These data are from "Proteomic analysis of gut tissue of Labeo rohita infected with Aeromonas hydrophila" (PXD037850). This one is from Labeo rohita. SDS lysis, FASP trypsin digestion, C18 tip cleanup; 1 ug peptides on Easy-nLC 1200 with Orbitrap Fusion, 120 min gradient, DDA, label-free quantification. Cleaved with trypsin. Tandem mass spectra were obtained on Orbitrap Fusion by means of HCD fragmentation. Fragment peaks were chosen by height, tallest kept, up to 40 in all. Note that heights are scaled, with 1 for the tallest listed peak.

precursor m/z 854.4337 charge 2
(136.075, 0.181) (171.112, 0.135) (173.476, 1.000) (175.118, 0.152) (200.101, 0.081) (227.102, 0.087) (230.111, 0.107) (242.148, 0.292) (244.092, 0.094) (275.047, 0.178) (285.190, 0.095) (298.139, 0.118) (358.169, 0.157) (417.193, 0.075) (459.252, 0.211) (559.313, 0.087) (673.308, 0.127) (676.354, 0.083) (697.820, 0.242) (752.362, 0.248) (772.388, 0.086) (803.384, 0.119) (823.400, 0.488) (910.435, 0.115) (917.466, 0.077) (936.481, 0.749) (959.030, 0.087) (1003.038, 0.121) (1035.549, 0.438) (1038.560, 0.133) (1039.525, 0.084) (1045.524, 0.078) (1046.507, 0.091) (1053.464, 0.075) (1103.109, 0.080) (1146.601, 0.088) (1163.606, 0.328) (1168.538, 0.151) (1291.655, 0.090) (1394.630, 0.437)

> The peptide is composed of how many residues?
It has 15 residues.

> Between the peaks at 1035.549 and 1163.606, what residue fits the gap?
Peak-to-peak difference 128.057; matches glutamine (Q), residue mass 128.059.

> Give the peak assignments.
175.12: y1; 752.36: y6; 823.40: y7; 936.48: y8; 1035.55: y9; 1163.61: y10; 1291.66: y11; 417.19: b4; 673.31: b6; 298.14: b3-H2O; 358.17: internal TQQ

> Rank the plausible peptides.
VSETQQVLANQTSFR - confident
Another precursor seems to contribute: LGAAPEEESTYVVGER, 2+, precursor 853.92. Ions: 171.11: b2; 242.15: b3; 559.31: y5; 1168.54: y10; 1394.63: y12